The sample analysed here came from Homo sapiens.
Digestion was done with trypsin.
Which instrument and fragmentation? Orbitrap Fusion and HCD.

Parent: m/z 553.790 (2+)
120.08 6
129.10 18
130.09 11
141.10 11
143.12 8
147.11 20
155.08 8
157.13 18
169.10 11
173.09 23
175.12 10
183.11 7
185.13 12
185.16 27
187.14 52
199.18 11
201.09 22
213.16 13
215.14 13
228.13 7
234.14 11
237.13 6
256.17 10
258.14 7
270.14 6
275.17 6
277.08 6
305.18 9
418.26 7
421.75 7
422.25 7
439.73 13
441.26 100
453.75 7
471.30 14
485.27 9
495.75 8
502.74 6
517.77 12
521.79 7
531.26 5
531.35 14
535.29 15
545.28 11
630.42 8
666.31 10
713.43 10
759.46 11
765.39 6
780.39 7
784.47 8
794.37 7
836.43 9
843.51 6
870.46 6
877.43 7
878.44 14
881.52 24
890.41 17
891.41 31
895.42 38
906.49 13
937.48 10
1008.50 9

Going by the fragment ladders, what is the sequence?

The precursor, m/z 553.790 with charge state 2+, has neutral mass 1105.565 Da.

The y ions, taken from the C-terminus, build up from water plus a proton (19.018):
y1 147.11: +128.09 = K
y2 234.14: +87.03 = S
y3 305.18: +71.04 = A
y4 418.26: +113.08 = L/I
y5 531.35: +113.09 = L/I
y6 630.42: +99.07 = V
y7 759.46: +129.04 = E
y8 906.49: +147.03 = M(+15.99)
Delta mass, final y ion to intact peptide (MH+): 200.08 = a gap consistent with A + E

Reading, N- to C-terminus: [200.08]M[+15.9949]EVLLASK (unresolved stretches are given as masses). Mass does not tell L from I, so L stands for either.

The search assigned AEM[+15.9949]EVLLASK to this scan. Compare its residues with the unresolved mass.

200.08: AE, 200.080 by calculation
Whole peptide: calculated 1105.569 Da, measured 1105.565.

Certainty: very strong, 99%
Peak annotations: y1 at 147.11, y2 at 234.14, y3 at 305.18, y4 at 418.26, y5 at 531.35, y6 at 630.42, y7 at 759.46, y8 at 906.49, y8++ at 453.75, b2 at 201.09, y1-H2O at 129.10, y1-NH3 at 130.09, y8-CH4SO++ at 421.75, a2 at 173.09, p-CH4SO++ at 521.79, p-NH3++ at 545.28
Probably co-isolated: LLPAELPAKR, charge 2, m/z 554.35; its peaks: y1 at 175.12, y4 at 471.30, y6 at 713.43, y7 at 784.47, y8 at 881.52